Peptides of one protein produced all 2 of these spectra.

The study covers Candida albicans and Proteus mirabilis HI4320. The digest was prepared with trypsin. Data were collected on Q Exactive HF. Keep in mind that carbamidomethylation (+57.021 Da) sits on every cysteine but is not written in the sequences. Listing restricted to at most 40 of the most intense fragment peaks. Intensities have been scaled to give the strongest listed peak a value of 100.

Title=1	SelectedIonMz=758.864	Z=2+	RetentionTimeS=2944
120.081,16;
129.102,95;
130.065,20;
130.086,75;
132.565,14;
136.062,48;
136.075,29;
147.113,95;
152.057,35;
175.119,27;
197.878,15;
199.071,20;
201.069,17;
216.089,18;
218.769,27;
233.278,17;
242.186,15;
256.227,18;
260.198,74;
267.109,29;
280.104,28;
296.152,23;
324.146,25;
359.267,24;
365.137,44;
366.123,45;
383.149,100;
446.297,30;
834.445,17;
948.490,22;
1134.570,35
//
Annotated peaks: 147.113 y1+; 260.198 y2+; 359.267 y3+; 446.297 y4+; 834.445 y8+; 948.490 y9+; 1134.570 y10+; 383.149 b3+; 129.102 y1-H2O+; 130.086 y1-NH3+; 242.186 y2-H2O+; 365.137 b3-H2O+; 366.123 b3-NH3+; 296.152 int. HW-CO; 324.146 int. HW
What it could be: {"MNHWNTSAESVLK": "very high, 99%"}

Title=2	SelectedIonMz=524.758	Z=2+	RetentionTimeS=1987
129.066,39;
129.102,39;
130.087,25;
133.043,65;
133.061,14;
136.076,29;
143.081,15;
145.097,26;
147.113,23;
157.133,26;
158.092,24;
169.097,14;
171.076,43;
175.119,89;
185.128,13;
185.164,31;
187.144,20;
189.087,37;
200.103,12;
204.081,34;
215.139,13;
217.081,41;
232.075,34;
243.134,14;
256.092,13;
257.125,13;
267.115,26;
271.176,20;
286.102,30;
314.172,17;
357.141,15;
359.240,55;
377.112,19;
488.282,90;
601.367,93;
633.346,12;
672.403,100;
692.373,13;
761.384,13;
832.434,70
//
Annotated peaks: 175.119 y1+; 359.240 y3+; 488.282 y4+; 601.367 y5+; 672.403 y6+; 832.434 y7+; 217.081 b2+; 377.112 b3+; 158.092 y1-NH3+; 271.176 y2-NH3+; 189.087 a2+; 157.133 int. AI-CO; 185.128 int. AI; 204.081 int. CA-CO; 215.139 int. IE-CO; 232.075 int. CA; 243.134 int. IE; 314.172 int. AIE; 133.043 Imm-C(cam)
What it could be: {"TDCAIEAIR": "very high, 99%"}

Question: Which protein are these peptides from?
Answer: 2-dehydro-3-deoxy-phosphogluconate aldolase (eda, B4EYS5, Proteus mirabilis).

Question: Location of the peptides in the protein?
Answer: MNHWNTSAESVLK (1-13), TDCAIEAIR (50-58).

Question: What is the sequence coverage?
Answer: 22 of 213 residues, which is 10%.